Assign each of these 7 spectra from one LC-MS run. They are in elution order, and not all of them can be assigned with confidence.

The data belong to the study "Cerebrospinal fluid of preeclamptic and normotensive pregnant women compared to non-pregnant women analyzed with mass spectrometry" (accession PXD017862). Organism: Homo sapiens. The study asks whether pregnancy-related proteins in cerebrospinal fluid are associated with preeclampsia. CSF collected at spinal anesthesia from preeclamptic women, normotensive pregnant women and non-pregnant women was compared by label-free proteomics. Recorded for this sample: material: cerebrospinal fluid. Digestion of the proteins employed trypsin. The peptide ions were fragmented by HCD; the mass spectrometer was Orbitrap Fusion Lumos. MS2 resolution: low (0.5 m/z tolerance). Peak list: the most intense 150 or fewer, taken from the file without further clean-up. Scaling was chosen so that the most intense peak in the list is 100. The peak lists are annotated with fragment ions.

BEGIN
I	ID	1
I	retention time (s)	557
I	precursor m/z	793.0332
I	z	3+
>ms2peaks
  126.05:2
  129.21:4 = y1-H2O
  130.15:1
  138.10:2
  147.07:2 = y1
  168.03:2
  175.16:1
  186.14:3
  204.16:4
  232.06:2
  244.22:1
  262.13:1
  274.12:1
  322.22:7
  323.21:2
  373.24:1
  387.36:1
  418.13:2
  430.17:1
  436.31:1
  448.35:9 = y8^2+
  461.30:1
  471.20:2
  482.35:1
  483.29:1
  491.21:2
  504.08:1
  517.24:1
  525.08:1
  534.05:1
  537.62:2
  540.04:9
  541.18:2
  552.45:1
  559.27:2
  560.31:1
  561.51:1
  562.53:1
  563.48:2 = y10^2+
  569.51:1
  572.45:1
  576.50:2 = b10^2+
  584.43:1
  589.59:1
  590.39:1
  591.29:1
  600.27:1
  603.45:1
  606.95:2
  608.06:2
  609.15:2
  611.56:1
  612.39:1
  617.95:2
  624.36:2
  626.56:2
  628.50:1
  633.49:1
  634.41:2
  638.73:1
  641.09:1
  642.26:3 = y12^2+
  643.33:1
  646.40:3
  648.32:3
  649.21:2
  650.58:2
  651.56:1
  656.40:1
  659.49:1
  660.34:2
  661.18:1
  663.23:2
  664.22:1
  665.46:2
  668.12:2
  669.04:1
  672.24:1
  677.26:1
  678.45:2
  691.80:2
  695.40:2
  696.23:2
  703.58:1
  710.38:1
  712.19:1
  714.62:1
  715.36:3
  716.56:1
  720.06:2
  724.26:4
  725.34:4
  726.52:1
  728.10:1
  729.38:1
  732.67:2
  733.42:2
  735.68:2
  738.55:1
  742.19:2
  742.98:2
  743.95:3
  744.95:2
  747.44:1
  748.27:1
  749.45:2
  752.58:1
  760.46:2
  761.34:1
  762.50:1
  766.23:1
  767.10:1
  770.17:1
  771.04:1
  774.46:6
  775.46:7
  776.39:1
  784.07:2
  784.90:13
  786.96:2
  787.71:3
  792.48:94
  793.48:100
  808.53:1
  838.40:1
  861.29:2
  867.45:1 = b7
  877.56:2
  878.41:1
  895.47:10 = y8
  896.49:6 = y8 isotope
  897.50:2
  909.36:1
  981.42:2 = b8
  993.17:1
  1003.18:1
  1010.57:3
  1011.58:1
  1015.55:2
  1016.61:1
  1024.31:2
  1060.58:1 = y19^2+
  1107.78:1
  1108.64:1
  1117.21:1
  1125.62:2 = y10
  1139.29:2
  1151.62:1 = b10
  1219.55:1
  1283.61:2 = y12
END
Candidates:
* EKVHEN(deam)ENIGTTEPGEHQEAK, probability 0.20
* EKVHENEN(deam)IGTTEPGEHQEAK, probability 0.20
Measured neutral mass: 2376.078 Da

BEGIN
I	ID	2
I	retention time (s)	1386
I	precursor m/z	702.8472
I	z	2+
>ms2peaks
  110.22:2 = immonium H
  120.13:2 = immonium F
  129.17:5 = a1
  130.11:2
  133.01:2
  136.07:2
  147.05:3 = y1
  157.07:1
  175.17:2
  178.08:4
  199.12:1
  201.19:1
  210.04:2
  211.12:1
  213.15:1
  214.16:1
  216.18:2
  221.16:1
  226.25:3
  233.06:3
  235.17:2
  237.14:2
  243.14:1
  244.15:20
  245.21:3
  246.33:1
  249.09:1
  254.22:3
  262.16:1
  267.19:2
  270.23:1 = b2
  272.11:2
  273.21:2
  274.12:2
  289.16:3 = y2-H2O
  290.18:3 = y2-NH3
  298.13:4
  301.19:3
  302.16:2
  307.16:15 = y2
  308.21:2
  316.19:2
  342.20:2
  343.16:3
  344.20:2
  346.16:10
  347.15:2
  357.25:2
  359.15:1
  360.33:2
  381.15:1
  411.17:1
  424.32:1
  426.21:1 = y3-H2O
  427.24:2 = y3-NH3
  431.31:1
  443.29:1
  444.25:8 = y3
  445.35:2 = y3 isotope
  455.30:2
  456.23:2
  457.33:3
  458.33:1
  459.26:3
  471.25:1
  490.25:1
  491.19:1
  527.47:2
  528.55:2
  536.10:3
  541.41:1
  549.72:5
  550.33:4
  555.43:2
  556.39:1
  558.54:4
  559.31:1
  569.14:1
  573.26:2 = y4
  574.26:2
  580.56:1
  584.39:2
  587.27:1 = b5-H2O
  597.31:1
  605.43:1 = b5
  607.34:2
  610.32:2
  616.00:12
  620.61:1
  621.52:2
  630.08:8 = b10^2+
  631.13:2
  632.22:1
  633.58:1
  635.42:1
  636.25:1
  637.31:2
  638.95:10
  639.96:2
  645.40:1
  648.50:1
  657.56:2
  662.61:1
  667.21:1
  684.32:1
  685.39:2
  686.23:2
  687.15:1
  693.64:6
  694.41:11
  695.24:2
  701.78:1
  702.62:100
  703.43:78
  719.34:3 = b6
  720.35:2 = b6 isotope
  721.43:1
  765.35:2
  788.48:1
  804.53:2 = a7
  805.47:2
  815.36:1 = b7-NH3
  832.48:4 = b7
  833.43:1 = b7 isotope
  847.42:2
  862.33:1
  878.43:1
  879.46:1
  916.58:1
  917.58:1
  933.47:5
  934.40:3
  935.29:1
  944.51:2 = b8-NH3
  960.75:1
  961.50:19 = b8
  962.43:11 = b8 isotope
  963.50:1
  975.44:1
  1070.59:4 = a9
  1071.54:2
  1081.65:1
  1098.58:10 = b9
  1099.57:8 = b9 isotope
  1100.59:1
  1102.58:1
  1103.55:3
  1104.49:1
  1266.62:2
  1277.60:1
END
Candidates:
* RLGMFNIQ(deam)HC(cam)K, probability 0.85
* RLGMFN(deam)IQHC(cam)K, probability 0.05
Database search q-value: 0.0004 | Protein's organism: Homo sapiens | Measured neutral mass: 1403.680 Da

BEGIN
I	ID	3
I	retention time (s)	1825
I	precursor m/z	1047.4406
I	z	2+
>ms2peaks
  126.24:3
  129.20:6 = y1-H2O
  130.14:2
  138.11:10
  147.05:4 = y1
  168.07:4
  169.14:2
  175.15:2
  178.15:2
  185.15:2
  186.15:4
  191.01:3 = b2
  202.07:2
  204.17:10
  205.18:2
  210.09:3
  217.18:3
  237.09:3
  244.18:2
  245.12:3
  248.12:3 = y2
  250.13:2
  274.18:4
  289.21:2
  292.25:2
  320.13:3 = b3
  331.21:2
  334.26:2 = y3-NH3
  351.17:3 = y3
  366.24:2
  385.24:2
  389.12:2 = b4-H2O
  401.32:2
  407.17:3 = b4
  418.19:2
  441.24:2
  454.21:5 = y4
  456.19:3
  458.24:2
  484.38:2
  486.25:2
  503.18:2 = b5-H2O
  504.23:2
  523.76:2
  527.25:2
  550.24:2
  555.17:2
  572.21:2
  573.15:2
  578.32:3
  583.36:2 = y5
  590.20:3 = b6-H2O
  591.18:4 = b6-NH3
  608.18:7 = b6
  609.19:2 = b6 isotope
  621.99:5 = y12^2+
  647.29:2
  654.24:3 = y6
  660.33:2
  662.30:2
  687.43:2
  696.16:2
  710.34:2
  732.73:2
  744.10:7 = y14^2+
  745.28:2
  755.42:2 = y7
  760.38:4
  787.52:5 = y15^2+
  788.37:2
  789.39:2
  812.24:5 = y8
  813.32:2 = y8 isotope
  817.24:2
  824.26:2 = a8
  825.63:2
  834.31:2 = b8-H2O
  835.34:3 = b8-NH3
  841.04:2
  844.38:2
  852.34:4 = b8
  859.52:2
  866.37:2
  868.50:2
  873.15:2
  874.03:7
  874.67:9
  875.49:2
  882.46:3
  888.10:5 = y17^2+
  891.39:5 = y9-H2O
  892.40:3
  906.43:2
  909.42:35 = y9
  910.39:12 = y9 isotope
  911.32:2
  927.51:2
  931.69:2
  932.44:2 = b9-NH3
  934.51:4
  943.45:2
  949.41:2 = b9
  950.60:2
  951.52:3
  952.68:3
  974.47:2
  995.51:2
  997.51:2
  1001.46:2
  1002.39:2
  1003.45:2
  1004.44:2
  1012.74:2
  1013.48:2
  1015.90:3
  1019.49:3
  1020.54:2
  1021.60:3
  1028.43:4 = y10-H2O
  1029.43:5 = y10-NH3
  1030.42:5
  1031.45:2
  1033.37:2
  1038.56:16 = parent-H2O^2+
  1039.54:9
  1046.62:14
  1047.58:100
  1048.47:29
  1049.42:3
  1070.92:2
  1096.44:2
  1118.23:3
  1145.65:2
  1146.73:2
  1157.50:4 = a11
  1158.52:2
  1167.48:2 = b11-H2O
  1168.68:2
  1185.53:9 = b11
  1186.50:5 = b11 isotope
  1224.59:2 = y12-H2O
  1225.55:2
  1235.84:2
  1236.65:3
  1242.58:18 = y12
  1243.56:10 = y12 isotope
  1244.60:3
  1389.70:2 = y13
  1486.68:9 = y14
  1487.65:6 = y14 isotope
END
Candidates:
* SCESNSPFPVHPGTAECCTK, probability 0.99
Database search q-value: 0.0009 | Protein's organism: Homo sapiens | Measured neutral mass: 2092.867 Da

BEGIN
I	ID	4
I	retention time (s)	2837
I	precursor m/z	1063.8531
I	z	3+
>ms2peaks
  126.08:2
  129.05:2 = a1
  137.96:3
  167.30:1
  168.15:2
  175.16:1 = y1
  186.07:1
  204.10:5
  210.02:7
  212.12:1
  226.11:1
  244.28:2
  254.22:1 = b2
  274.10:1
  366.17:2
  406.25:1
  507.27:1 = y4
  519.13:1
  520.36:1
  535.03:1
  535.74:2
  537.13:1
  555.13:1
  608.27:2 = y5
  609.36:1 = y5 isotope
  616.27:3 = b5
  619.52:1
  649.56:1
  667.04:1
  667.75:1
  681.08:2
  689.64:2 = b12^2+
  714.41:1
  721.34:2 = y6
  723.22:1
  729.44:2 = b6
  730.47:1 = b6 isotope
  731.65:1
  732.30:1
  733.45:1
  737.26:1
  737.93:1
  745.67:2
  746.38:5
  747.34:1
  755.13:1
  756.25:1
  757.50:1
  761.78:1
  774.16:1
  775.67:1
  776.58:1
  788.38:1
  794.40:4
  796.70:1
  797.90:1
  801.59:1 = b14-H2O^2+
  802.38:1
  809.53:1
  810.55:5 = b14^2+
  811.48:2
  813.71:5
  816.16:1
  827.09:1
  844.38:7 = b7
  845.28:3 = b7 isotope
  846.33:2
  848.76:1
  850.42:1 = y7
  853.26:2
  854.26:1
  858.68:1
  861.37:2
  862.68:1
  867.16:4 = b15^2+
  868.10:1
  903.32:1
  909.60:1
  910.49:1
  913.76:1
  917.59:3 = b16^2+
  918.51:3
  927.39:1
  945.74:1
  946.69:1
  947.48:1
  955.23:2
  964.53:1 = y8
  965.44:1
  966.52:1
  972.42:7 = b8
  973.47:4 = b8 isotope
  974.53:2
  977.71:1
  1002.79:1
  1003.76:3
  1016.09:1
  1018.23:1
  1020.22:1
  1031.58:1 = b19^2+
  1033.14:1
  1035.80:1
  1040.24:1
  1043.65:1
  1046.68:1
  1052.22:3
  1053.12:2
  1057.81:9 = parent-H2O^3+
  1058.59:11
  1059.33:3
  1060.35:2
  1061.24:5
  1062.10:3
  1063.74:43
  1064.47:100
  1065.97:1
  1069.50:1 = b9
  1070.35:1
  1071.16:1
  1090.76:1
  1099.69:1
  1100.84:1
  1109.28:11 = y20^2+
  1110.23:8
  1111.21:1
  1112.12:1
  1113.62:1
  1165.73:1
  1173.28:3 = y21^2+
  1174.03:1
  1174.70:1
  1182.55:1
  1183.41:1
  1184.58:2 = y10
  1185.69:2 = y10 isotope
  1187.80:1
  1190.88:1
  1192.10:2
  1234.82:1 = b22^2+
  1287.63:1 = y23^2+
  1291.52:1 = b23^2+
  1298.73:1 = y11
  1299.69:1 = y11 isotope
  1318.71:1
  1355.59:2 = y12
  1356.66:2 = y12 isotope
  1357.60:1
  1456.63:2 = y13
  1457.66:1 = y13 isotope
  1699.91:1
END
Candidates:
* RPSC(cam)DIDKPPPNIELTGNGYNELTGQFR isolated at M+1, probability 0.75
* RPSC(cam)DIDKPPPNIELTGN(deam)GYNELTGQFR, probability 0.10
Protein's organism: Homo sapiens | Measured neutral mass: 3188.537 Da (M+1 peak)

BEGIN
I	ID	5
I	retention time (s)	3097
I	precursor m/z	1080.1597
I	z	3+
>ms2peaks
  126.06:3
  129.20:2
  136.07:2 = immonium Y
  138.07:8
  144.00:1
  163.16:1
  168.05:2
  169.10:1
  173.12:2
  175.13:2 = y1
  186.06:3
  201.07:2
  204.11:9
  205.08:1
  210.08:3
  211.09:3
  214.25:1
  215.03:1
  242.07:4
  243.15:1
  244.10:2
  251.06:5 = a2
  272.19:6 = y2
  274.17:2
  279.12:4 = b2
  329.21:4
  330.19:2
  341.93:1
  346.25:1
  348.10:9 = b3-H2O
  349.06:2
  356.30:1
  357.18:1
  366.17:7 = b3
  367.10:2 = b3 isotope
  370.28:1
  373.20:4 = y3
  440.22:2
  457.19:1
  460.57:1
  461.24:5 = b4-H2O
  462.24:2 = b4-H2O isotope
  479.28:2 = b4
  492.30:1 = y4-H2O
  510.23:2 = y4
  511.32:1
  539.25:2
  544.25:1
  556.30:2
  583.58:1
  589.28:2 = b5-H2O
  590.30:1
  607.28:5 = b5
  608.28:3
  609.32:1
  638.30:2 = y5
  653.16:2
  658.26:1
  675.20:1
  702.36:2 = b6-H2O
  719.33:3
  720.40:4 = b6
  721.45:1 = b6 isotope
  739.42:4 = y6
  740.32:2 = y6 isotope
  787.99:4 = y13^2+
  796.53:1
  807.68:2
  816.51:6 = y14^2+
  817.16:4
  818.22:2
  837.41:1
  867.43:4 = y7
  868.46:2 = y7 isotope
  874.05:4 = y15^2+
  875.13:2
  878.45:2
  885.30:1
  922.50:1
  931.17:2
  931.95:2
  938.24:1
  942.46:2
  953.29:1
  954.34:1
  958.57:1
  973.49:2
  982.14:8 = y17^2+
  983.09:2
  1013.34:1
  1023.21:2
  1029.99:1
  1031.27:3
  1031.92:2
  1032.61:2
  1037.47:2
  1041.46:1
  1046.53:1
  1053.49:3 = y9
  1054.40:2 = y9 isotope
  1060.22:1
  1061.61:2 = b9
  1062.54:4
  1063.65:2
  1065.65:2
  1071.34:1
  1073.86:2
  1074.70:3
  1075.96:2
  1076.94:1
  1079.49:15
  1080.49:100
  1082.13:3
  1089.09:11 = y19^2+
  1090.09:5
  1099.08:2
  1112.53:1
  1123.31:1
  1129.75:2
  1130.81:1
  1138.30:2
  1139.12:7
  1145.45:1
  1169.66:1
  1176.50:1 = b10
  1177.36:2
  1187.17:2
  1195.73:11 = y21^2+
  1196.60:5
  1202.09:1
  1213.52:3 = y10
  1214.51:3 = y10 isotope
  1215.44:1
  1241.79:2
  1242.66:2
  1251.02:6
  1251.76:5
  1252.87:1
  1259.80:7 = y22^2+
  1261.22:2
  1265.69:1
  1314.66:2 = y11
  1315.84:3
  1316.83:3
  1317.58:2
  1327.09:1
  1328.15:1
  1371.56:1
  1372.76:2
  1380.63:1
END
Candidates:
* DYSLQIQNVDVTDDGPYTC(cam)SVQTQHTPR isolated at M+1, probability 0.30
* DYSLQIQ(deam)NVDVTDDGPYTC(cam)SVQTQHTPR, probability 0.30
* DYSLQIQN(deam)VDVTDDGPYTC(cam)SVQTQHTPR, probability 0.20
Measured neutral mass: 3237.457 Da (M+1 peak)

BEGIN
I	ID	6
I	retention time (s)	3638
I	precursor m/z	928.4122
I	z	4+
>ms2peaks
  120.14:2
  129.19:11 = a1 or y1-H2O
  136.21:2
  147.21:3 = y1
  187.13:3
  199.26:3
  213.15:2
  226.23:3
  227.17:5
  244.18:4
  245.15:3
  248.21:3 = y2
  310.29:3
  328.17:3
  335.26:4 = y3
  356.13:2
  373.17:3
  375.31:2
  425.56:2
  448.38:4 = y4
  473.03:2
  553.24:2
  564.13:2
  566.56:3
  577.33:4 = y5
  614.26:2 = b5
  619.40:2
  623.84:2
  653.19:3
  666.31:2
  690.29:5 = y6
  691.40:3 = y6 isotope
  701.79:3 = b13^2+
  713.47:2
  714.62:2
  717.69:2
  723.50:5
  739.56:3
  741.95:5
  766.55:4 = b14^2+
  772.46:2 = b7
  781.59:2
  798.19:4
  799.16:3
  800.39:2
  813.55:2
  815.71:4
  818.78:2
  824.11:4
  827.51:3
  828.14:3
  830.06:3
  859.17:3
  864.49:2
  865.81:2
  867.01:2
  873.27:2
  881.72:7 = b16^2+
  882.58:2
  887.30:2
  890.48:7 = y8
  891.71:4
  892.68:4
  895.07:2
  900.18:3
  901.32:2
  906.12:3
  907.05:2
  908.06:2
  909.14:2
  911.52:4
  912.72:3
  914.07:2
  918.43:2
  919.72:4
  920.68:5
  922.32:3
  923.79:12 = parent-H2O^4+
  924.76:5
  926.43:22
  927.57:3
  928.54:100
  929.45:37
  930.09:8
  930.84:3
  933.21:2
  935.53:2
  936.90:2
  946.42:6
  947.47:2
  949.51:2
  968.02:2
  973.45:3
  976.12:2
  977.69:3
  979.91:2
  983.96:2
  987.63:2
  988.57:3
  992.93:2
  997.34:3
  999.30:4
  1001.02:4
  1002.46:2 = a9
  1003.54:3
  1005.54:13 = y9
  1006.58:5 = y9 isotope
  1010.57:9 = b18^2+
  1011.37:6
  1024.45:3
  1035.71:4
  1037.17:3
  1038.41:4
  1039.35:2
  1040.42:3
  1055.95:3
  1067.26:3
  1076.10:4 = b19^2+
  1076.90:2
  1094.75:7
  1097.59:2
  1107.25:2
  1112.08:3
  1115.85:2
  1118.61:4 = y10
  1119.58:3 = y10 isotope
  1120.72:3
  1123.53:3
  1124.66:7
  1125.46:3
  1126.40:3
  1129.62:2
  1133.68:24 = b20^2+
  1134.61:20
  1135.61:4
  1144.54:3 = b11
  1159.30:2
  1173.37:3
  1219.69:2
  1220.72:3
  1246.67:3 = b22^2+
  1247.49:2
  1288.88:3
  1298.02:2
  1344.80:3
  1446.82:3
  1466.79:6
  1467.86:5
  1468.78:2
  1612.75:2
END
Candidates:
* RKEAEGTEEGGEEEDDEEMDPQ(deam)TIDSLIELSTK, probability 0.75
* RKEAEGTEEGGEEEDDEEMDPQTIDSLIELSTK isolated at M+1, probability 0.05
Measured neutral mass: 3709.620 Da

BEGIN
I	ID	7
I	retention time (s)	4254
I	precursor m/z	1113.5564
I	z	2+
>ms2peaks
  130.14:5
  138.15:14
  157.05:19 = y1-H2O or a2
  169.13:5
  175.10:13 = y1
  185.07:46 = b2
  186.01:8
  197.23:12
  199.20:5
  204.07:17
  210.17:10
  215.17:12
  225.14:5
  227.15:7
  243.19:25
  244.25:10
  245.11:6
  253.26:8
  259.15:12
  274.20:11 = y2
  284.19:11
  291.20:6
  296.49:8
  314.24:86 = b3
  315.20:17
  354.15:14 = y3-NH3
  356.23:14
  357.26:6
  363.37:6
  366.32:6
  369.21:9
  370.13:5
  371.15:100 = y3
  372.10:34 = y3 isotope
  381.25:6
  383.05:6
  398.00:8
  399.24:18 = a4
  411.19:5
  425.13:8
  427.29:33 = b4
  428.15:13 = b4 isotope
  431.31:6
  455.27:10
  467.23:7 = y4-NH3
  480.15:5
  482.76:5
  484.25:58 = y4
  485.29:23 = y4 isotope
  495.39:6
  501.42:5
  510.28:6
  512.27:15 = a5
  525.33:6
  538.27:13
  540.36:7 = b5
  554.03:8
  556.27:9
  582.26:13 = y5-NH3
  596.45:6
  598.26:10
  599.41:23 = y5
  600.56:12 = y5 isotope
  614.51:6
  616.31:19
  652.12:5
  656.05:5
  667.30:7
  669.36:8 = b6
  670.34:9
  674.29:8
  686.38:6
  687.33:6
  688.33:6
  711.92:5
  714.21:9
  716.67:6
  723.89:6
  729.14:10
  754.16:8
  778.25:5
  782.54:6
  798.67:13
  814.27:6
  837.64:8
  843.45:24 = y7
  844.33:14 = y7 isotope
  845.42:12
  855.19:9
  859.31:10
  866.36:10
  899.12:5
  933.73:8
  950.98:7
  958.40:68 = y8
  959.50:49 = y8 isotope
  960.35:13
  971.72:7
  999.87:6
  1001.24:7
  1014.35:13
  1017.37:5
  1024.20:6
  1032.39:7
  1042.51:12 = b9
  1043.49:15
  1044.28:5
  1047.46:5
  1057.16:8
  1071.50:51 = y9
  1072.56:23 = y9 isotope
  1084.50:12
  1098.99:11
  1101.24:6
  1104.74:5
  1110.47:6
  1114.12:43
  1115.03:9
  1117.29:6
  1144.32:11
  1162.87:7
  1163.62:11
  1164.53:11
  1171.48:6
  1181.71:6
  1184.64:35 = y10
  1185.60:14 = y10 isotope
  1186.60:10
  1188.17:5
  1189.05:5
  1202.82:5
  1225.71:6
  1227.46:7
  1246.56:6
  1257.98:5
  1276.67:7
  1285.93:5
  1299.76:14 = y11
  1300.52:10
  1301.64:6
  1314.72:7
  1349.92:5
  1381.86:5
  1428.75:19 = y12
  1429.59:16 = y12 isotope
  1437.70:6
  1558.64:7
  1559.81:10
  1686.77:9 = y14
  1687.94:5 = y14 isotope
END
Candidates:
* ALEILQ(deam)EEDLIDEDDIPVR, probability 0.95
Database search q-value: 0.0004 | Measured neutral mass: 2225.098 Da